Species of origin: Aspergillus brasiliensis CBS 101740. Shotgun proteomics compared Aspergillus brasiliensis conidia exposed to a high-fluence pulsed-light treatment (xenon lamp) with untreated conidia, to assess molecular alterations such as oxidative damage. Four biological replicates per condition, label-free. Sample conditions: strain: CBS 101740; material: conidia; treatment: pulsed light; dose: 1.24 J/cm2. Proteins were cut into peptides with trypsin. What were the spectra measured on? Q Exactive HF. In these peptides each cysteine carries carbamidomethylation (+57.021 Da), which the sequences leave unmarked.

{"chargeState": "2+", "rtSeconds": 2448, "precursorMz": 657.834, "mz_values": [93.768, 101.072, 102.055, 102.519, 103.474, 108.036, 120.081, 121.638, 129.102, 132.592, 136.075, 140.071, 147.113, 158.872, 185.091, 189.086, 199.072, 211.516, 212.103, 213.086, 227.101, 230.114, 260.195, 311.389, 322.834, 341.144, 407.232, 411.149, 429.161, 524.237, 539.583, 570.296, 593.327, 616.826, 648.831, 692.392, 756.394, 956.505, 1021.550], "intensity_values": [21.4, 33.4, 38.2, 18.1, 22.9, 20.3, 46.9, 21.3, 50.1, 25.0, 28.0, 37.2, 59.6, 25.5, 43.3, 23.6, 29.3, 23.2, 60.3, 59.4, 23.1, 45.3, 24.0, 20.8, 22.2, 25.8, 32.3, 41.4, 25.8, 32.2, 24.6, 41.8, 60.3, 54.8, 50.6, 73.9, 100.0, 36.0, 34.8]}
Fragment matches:
147.113: y1 +K
260.195: y2 +I
407.232: y3 +M[+15.9949]
570.296: y4 +Y
756.394: y6 +VS
956.505: y8 +SI
230.114: b2 +QT
129.102: y1-H2O
593.327: y5-CH4SO
1021.550: y9-CH4SO
212.103: b2-H2O
213.086: b2-NH3
341.144: b3-H2O
429.161: b4-NH3
101.072: a1
648.831: precursor-H2O 2+
102.055: Imm-E
136.075: Imm-Y
Rank 1: QTESIVSYM[+15.9949]IK
Confidence: 99%
Modified residues: oxidation on M9
Elemental formula: C57H95N13O20S
Matched intensity: 55%
Bonds covered: 7 of 10
Species: Aspergillus brasiliensis
Measured neutral mass: 1313.653 Da